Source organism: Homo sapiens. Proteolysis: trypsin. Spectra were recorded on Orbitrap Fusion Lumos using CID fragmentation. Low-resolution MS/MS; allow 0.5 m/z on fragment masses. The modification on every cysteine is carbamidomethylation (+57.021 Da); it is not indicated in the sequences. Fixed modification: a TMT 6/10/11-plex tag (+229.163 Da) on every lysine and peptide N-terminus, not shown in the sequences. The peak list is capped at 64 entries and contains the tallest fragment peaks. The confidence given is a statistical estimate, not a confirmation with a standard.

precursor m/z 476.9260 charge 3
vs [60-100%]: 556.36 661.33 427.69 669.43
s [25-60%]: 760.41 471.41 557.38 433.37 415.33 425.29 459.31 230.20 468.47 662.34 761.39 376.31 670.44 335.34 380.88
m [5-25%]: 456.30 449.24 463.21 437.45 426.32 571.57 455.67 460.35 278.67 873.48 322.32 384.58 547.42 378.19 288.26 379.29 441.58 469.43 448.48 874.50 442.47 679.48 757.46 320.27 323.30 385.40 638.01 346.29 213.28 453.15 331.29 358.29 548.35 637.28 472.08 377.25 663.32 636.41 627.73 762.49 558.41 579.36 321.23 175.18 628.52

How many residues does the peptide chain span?
Its length is 10 residues.

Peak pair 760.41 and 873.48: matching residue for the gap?
The step is 113.07; leucine or isoleucine (L/I) has residue mass 113.08 and matches it.

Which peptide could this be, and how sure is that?
#1 MDANVLMHLR: 99%

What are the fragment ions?
- y1, 175.18
- y2, 288.26
- y3, 425.29
- y3++, 213.28
- y4, 556.36
- y4++, 278.67
- y5, 669.43
- y5++, 335.34
- b3, 547.42
- b4, 661.33
- b5, 760.41
- b5++, 380.88
- b6, 873.48
- b6++, 437.45
- b8++, 571.57
- b9++, 627.73
- y3 M+1, 426.32
- b4 M+1, 662.34
- y5 M+1, 670.44
- b5 M+1, 761.39

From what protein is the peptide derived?
tRNA (guanine(27)-N(2))-dimethyltransferase (TRMT1L, Q7Z2T5), residues 356 to 365.